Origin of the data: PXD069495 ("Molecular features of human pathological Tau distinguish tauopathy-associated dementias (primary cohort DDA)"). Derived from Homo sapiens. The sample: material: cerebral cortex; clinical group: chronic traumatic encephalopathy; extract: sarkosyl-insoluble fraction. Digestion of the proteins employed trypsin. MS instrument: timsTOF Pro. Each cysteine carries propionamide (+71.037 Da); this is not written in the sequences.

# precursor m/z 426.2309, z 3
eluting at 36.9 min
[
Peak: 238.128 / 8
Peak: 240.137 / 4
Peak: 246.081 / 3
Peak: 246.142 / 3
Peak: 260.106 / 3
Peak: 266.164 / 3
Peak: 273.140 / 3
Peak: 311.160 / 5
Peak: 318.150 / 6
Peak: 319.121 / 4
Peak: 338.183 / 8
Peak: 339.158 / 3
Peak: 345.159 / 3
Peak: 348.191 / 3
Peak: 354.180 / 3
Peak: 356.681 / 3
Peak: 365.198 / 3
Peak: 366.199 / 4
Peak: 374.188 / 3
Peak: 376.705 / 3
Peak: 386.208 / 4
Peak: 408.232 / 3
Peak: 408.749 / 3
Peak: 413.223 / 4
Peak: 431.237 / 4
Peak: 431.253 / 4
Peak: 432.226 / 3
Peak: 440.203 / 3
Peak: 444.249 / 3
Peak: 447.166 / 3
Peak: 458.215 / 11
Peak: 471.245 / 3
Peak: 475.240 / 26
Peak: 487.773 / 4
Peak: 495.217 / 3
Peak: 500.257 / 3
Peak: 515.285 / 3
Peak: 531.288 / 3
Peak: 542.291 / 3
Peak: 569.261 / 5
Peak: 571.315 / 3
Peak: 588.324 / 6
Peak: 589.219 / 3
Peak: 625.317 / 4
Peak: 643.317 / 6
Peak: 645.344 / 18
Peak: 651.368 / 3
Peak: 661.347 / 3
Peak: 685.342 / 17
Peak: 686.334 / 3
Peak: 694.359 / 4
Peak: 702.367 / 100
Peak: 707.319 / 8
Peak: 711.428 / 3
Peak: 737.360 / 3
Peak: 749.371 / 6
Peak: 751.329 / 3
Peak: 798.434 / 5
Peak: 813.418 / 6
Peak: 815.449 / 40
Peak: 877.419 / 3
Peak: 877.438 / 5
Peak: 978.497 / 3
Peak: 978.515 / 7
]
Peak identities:
y(3) 2+: 238.128
y(2): 338.183
int. AYI: 348.191
y(7) 2+: 408.232
y(3)-NH3: 458.215
y(3): 475.240
y(4): 588.324
y(5): 645.344
y(6)-NH3: 685.342
y(6): 702.367
y(7)-NH3: 798.434
y(7): 815.449
y(8): 978.515
Assignment: VQAYIGGIHYR
Posterior probability: 99%
Other candidates: none found
Monoisotopic mass: 1275.6724 Da
Precursor error: -1.2 ppm
Intensity explained: 58%
Bonds covered: 7 of 10
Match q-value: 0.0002
Taxon: Homo sapiens
Measured neutral mass: 1275.671 Da